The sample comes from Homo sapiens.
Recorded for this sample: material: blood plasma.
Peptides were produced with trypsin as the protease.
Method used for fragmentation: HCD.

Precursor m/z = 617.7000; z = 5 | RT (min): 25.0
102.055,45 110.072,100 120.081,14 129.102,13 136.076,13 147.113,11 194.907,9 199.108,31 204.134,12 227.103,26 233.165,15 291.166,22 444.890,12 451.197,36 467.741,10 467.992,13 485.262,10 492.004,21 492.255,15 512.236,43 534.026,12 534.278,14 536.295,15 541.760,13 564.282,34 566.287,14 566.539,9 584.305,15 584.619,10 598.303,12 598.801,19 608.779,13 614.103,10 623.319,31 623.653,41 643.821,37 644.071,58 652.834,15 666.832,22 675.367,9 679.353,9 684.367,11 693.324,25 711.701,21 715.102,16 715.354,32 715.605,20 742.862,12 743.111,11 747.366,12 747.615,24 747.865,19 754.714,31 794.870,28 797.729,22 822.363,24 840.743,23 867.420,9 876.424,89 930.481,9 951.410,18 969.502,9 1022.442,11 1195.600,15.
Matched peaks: immonium H 110.072, y16++ 876.424, immonium E 102.055, b5 512.236, b17+++ isotope 623.653, y4 451.197, y5 564.282, b13++ 715.354, b17+++ 623.319, a2 199.108, b21+++ 754.714, b2 227.103, y6 693.324, y7 822.363, b23+++ 840.743, b22+++ 797.729, y3 291.166, b12++ 666.832, b20+++ 711.701, b11++ isotope 598.801, y8 951.410, b11 1195.600, PGRPQ internal 536.295, y1-H2O 129.102, b10++ 541.760, y11++ 608.779, y2 204.134, b12+++ 444.890, b11++ 598.303, y9 1022.442, y1 147.113, y16+++ 584.619, precursor-NH3^5 614.103, y16-H2O++ 867.420
First choice: PEGIDSRPETLHPGRPQPPAEEELC[Carbamidomethyl]SGK at M+1, 0.85; something else, 0.15
Formula: C130H207N39O46S
Protein: Vitronectin (VTN, P04004)
Organism: Homo sapiens
Observed mass: 3083.464 Da (M+1 peak)
Residues whose order the peaks leave open: P1-E2, G3-D5, S6-T10, G14-Q17